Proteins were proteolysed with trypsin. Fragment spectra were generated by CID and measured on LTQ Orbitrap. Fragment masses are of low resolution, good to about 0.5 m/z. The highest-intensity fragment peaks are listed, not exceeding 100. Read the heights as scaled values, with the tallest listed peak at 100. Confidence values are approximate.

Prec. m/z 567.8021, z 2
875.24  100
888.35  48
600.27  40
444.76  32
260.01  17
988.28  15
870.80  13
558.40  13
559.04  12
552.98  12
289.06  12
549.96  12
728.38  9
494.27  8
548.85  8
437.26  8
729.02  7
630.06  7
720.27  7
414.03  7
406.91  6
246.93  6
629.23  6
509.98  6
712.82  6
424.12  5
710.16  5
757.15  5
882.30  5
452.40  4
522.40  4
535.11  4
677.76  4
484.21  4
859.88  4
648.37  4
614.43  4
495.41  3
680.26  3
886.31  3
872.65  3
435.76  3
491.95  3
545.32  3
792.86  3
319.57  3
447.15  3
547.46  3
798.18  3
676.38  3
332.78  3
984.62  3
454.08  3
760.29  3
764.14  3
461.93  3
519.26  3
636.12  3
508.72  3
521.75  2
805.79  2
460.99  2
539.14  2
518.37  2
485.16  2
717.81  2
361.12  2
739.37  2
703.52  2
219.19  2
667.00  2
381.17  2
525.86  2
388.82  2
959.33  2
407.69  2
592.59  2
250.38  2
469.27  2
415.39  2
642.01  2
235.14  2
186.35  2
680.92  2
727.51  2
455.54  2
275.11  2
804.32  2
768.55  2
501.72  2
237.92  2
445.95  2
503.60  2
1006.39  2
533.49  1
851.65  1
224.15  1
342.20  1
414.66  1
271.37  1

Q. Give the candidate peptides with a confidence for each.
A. FVC(cam)KPQDLK
Conf.: 99%

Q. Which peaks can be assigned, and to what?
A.
m/z 246.93: b2
m/z 260.01: y2
m/z 406.91: b3
m/z 444.76: y7^2
m/z 494.27: y8^2
m/z 535.11: b4
m/z 558.40: p-H2O^2
m/z 600.27: y5
m/z 728.38: y6
m/z 760.29: b6
m/z 875.24: b7
m/z 888.35: y7
m/z 988.28: b8

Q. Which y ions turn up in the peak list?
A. y2, y5, y6, y7 and y8.

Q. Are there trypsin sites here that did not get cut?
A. None present.

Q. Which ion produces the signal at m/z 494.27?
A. m/z 494.27 is assigned as y8^2, that is, the last 8 residues (VCKPQDLK), charge 2+.